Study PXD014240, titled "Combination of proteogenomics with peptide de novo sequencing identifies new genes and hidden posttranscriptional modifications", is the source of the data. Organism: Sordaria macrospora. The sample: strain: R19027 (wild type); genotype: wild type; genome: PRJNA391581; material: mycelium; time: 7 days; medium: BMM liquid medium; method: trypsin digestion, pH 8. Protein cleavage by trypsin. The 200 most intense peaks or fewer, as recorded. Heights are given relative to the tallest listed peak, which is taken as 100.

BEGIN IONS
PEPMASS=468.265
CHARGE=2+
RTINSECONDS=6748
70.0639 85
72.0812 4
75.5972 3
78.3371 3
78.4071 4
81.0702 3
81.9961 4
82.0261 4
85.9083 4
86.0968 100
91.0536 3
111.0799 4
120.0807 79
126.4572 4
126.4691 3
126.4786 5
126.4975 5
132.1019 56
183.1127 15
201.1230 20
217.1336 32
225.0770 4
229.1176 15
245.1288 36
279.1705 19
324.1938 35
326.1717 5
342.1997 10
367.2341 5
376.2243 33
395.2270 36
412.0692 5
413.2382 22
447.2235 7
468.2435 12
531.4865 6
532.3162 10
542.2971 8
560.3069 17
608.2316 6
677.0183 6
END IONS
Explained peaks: {"132.1019": "y1 +L", "279.1705": "y2 +F", "376.2243": "y3 +P", "229.1176": "b2 +EV", "342.1997": "b3 +L", "413.2382": "b4 +A", "560.3069": "b5 +F", "324.1938": "b3-H2O", "395.2270": "b4-H2O", "542.2971": "b5-H2O", "201.1230": "a2", "532.3162": "a5", "217.1336": "int. FP-CO", "245.1288": "int. FP", "70.0639": "Imm-P", "72.0812": "Imm-V", "86.0968": "Imm-L/I", "120.0807": "Imm-F"}
Rank 1: EVLAFPFL [very high, 99%]
Mods: none; Matched intensity: 84%; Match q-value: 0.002; From protein: lysine--tRNA ligase (SMACR_01083, A0A8S8ZWU0); Protein positions: 582-589; Organism: Sordaria macrospora; Neutral mass: 934.515 Da; Cleavage: one end was not made by the enzyme